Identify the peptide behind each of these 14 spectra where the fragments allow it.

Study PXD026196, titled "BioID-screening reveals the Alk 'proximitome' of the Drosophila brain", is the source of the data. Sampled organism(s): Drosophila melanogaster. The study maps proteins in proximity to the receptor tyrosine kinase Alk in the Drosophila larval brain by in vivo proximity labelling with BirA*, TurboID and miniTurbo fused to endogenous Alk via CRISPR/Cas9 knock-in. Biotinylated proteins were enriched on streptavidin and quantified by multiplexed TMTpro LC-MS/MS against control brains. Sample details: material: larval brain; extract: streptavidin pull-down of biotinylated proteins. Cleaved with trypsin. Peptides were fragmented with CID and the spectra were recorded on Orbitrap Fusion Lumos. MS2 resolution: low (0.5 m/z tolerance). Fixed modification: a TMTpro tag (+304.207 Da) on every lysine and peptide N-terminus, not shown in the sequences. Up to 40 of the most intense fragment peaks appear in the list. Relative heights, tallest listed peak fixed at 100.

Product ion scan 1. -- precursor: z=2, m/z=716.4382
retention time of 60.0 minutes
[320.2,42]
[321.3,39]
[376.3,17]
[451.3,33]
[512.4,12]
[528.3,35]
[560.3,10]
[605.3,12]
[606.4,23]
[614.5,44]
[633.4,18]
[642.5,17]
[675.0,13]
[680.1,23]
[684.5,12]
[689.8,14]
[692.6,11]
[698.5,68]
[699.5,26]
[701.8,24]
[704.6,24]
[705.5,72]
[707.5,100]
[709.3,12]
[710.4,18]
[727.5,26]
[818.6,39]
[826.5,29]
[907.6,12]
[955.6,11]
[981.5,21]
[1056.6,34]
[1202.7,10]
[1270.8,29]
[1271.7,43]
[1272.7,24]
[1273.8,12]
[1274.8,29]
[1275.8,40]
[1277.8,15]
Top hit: ATEVIYK 99%
Mods: only the fixed ones | Backbone bonds with an ion: 6 of 6 | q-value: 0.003
Interpreted peaks:
m/z 451.3: y1
m/z 614.5: y2
m/z 727.5: y3
m/z 826.5: y4
m/z 955.6: y5
m/z 1056.6: y6
m/z 376.3: b1
m/z 606.4: b3
m/z 705.5: b4
m/z 818.6: b5
m/z 981.5: b6
m/z 710.4: y3-NH3
m/z 707.5: parent-H2O++

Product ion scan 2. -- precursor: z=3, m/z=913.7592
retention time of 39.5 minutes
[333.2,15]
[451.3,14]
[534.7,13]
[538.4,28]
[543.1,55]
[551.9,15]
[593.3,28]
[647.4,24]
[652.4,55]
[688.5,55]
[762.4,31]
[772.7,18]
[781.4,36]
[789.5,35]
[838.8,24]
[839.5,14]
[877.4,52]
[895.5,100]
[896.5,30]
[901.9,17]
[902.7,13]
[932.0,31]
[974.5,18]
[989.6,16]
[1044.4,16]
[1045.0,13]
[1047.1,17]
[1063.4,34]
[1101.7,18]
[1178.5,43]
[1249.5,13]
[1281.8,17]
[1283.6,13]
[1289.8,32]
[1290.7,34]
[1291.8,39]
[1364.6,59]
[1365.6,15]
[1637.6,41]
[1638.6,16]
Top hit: NIDDDADDADSADQGQHNSK 99%
Mods: only the fixed ones | Backbone bonds with an ion: 13 of 19 | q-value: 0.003
Interpreted peaks:
m/z 451.3: y1
m/z 538.4: y2
m/z 652.4: y3
m/z 789.5: y4
m/z 974.5: y6
m/z 551.9: y7++
m/z 688.5: y10++
m/z 781.4: y12++
m/z 838.8: y13++
m/z 932.0: y15++
m/z 989.6: y16++
m/z 1047.1: y17++
m/z 647.4: b3
m/z 762.4: b4
m/z 877.4: b5
m/z 1063.4: b7
m/z 1178.5: b8
m/z 1249.5: b9
m/z 1364.6: b10
m/z 1637.6: b13
m/z 1044.4: b17++
m/z 1101.7: b18++
m/z 1365.6: b10 13C
m/z 1638.6: b13 13C

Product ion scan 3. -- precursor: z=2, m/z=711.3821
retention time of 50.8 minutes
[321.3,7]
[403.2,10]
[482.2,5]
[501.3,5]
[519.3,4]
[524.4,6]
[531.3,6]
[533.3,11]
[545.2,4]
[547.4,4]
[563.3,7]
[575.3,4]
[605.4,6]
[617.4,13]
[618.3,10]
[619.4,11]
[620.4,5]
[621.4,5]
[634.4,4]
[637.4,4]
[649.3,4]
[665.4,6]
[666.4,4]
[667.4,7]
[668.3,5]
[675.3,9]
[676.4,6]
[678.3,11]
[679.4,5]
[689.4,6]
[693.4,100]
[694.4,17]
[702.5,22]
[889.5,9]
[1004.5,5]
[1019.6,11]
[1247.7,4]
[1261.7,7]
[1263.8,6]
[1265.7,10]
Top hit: IDTVNGDVER 99%
Mods: only the fixed ones | Backbone bonds with an ion: 7 of 9 | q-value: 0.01
Interpreted peaks:
m/z 403.2: y3
m/z 575.3: y5
m/z 689.4: y6
m/z 889.5: y8
m/z 1004.5: y9
m/z 533.3: b2
m/z 634.4: b3
m/z 1019.6: b7
m/z 1247.7: b9
m/z 501.3: y4-NH3
m/z 617.4: b3-NH3
m/z 702.5: parent-H2O++

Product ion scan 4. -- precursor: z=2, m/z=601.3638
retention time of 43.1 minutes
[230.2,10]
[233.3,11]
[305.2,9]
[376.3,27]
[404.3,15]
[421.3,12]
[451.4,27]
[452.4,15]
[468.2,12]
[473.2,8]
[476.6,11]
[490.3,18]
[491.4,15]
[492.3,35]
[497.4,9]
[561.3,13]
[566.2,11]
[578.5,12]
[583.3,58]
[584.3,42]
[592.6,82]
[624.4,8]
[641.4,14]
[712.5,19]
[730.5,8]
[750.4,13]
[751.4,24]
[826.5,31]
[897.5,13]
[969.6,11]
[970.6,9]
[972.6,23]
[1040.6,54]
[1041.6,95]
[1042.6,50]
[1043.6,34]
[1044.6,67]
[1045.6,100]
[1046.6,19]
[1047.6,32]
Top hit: FGGGAGK 80%
Interpreted peaks:
m/z 451.4: y1
m/z 750.4: y6
m/z 566.2: b3
m/z 751.4: b6
m/z 490.3: y2-H2O
m/z 561.3: y3-H2O
m/z 592.6: parent-H2O++

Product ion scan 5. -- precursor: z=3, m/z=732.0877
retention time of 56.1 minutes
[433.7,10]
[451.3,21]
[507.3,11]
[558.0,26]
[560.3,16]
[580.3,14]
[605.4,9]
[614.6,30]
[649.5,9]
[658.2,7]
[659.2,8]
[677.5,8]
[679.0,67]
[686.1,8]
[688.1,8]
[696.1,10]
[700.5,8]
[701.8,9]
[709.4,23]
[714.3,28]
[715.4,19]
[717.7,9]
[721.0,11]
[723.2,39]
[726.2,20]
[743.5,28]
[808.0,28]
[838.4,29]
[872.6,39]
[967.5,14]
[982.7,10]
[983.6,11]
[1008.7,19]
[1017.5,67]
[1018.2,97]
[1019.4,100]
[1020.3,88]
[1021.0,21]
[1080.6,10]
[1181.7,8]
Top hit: KEFTLEEEEK 99%
Mods: only the fixed ones | Backbone bonds with an ion: 8 of 9 | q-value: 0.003
Interpreted peaks:
m/z 451.3: y1
m/z 580.3: y2
m/z 709.4: y3
m/z 838.4: y4
m/z 967.5: y5
m/z 1080.6: y6
m/z 1181.7: y7
m/z 433.7: b2++
m/z 507.3: b3++
m/z 558.0: b4++
m/z 614.6: b5++
m/z 679.0: b6++
m/z 743.5: b7++
m/z 808.0: b8++
m/z 872.6: b9++
m/z 605.4: b5-H2O++
m/z 726.2: parent-H2O+++

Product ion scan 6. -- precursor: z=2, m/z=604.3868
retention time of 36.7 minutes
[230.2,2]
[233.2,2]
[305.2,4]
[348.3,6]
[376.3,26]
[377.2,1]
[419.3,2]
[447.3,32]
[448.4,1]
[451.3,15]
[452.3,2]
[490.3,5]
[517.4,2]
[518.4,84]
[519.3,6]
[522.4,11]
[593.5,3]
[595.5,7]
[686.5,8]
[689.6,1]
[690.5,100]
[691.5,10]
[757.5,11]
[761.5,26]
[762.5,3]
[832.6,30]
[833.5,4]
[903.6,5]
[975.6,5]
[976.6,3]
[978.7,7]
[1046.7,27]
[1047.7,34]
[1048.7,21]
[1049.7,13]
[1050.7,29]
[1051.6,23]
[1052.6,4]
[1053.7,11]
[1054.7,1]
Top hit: AAAPAAK 99%
Mods: only the fixed ones | Backbone bonds with an ion: 6 of 6 | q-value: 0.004
Interpreted peaks:
m/z 451.3: y1
m/z 522.4: y2
m/z 593.5: y3
m/z 690.5: y4
m/z 761.5: y5
m/z 832.6: y6
m/z 376.3: b1
m/z 447.3: b2
m/z 518.4: b3
m/z 686.5: b5
m/z 757.5: b6
m/z 348.3: a1
m/z 419.3: a2
m/z 490.3: a3
m/z 595.5: parent-H2O++
m/z 377.2: b1 13C
m/z 448.4: b2 13C
m/z 452.3: y1 13C
m/z 519.3: b3 13C
m/z 691.5: y4 13C
m/z 762.5: y5 13C
m/z 833.5: y6 13C

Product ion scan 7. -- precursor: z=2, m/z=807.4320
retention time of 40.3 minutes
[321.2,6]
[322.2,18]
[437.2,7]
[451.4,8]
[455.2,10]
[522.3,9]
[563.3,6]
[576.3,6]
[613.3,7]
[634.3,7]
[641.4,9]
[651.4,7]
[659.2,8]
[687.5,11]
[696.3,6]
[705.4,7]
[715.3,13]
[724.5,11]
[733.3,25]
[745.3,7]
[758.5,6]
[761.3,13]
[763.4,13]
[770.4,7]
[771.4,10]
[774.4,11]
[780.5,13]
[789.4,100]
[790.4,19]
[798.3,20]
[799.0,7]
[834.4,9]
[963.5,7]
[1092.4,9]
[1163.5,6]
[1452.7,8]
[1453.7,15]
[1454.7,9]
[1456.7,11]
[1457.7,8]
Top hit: EEAAEEEAK 99%
Mods: only the fixed ones | Backbone bonds with an ion: 7 of 8 | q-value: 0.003
Interpreted peaks:
m/z 451.4: y1
m/z 522.3: y2
m/z 651.4: y3
m/z 780.5: y4
m/z 455.2: y5++
m/z 563.3: b2
m/z 634.3: b3
m/z 705.4: b4
m/z 834.4: b5
m/z 1092.4: b7
m/z 763.4: y4-NH3
m/z 798.3: parent-H2O++

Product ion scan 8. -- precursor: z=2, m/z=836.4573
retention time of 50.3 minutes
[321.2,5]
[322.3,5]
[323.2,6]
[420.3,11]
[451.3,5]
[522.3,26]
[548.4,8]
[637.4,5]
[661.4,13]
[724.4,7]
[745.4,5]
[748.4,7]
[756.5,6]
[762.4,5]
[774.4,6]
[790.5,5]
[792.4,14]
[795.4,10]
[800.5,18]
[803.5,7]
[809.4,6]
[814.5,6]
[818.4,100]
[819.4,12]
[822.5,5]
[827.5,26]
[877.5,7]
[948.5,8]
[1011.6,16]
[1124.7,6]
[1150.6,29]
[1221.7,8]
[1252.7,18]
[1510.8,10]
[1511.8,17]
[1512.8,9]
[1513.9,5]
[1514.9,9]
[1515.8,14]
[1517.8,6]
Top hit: DGAISEASDAK 99%
Mods: only the fixed ones | Backbone bonds with an ion: 9 of 10 | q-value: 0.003
Interpreted peaks:
m/z 451.3: y1
m/z 522.3: y2
m/z 637.4: y3
m/z 724.4: y4
m/z 795.4: y5
m/z 1011.6: y7
m/z 1124.7: y8
m/z 1252.7: y10
m/z 420.3: b1
m/z 548.4: b3
m/z 661.4: b4
m/z 748.4: b5
m/z 877.5: b6
m/z 948.5: b7
m/z 1150.6: b9
m/z 1221.7: b10
m/z 827.5: parent-H2O++

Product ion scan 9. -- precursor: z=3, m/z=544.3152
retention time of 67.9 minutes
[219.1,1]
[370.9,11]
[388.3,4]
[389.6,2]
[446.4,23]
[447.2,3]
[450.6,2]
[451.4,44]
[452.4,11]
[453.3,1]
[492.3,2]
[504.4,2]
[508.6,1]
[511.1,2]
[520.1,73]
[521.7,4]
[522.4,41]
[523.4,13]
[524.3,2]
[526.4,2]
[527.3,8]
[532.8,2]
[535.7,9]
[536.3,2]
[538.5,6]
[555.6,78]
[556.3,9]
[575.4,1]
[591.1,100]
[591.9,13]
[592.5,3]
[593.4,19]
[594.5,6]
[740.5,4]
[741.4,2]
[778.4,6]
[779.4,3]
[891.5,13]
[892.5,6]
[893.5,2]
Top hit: TGEADIFAAK 99%
Mods: only the fixed ones | Backbone bonds with an ion: 6 of 9 | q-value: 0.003
Interpreted peaks:
m/z 451.4: y1
m/z 522.4: y2
m/z 593.4: y3
m/z 740.5: y4
m/z 370.9: y4++
m/z 592.5: b3
m/z 778.4: b5
m/z 891.5: b6
m/z 446.4: b6++
m/z 555.6: b8++
m/z 591.1: b9++
m/z 520.1: b7++ or y7++
m/z 538.5: parent-H2O+++
m/z 452.4: y1 13C
m/z 523.4: y2 13C
m/z 594.5: y3 13C
m/z 741.4: y4 13C
m/z 779.4: b5 13C
m/z 892.5: b6 13C

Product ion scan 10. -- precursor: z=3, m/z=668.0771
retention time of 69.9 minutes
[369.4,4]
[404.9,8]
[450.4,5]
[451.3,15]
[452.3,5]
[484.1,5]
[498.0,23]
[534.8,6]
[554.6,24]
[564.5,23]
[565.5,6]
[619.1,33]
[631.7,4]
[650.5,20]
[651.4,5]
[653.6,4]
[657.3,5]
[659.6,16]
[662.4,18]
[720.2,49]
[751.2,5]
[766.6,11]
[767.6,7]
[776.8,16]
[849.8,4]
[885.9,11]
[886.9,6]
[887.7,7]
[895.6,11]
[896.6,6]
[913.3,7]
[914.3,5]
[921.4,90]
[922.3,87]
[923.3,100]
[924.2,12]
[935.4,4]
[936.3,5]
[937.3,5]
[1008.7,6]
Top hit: KAWIESDLK 99%
Mods: only the fixed ones | Backbone bonds with an ion: 7 of 8 | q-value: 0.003
Interpreted peaks:
m/z 451.3: y1
m/z 564.5: y2
m/z 766.6: y4
m/z 895.6: y5
m/z 1008.7: y6
m/z 369.4: b1++
m/z 404.9: b2++
m/z 498.0: b3++
m/z 554.6: b4++
m/z 619.1: b5++
m/z 720.2: b7++
m/z 776.8: b8++
m/z 452.3: y1 13C
m/z 565.5: y2 13C
m/z 896.6: y5 13C

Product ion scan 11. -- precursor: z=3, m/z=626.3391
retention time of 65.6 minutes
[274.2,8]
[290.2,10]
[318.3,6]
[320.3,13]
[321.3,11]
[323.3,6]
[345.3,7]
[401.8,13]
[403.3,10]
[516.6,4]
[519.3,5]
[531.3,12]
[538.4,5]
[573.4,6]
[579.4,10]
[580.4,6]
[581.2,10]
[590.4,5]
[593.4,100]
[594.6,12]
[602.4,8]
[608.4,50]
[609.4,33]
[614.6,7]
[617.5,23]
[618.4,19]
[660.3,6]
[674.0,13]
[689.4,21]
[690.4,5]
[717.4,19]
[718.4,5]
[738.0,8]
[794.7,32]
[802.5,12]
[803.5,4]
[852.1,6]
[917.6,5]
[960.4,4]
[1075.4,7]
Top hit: TLVALDDQGEQLDR 99%
Mods: only the fixed ones | Backbone bonds with an ion: 10 of 13 | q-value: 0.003
Interpreted peaks:
m/z 290.2: y2
m/z 403.3: y3
m/z 531.3: y4
m/z 660.3: y5
m/z 717.4: y6
m/z 960.4: y8
m/z 1075.4: y9
m/z 538.4: y9++
m/z 519.3: b2
m/z 689.4: b4
m/z 802.5: b5
m/z 401.8: b5++
m/z 917.6: b6
m/z 581.2: b8++
m/z 674.0: b10++
m/z 738.0: b11++
m/z 794.7: b12++
m/z 852.1: b13++
m/z 590.4: a3
m/z 690.4: b4 13C
m/z 718.4: y6 13C
m/z 803.5: b5 13C

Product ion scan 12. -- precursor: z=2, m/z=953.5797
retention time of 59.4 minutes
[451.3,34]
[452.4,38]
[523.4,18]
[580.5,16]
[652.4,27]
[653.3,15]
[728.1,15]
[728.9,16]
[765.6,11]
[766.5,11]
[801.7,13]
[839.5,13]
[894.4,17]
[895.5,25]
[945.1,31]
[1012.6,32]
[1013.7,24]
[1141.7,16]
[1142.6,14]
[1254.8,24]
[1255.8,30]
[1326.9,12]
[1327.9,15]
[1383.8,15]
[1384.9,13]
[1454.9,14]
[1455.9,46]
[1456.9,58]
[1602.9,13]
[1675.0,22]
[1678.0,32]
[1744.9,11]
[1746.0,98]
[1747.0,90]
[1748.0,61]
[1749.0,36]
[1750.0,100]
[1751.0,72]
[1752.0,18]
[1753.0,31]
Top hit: FAELEKEK 99%
Mods: only the fixed ones | Backbone bonds with an ion: 7 of 7 | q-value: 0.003
Interpreted peaks:
m/z 451.3: y1
m/z 580.5: y2
m/z 1012.6: y3
m/z 1141.7: y4
m/z 1254.8: y5
m/z 1383.8: y6
m/z 1454.9: y7
m/z 728.1: y7++
m/z 452.4: b1
m/z 523.4: b2
m/z 652.4: b3
m/z 765.6: b4
m/z 894.4: b5
m/z 1326.9: b6
m/z 1455.9: b7
m/z 1013.7: y3 13C
m/z 1142.6: y4 13C
m/z 1384.9: y6 13C

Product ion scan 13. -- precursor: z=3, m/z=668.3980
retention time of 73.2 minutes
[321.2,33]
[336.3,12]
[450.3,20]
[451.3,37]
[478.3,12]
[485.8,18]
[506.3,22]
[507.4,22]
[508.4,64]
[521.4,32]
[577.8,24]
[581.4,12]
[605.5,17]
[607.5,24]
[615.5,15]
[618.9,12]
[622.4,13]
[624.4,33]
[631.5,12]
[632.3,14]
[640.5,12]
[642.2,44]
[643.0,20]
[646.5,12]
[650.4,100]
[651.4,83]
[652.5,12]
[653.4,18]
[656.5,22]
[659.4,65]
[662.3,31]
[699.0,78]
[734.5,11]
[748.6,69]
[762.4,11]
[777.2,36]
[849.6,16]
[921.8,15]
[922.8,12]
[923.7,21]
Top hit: IGSAEAHAIELVGK 99%
Mods: only the fixed ones | Backbone bonds with an ion: 8 of 13 | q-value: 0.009
Interpreted peaks:
m/z 451.3: y1
m/z 508.4: y2
m/z 607.5: y3
m/z 849.6: y5
m/z 762.4: b5
m/z 485.8: b7++
m/z 521.4: b8++
m/z 577.8: b9++
m/z 642.2: b10++
m/z 699.0: b11++
m/z 748.6: b12++
m/z 777.2: b13++
m/z 615.5: b4-H2O

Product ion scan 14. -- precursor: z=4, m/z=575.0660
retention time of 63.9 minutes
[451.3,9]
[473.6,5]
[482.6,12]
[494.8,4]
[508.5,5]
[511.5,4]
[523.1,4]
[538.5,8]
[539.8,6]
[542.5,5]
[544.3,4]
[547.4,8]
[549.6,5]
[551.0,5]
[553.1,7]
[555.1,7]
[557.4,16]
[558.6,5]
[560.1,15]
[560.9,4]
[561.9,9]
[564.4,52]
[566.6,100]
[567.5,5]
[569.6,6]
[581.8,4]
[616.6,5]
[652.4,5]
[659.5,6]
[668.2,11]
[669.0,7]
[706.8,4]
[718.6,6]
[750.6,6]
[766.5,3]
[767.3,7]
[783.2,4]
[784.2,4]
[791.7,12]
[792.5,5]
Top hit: VTNENTGVEHIFNSK 90%
Mods: only the fixed ones | Backbone bonds with an ion: 4 of 14 | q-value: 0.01
Interpreted peaks:
m/z 451.3: y1
m/z 538.5: y2
m/z 652.4: y3
m/z 668.2: y9++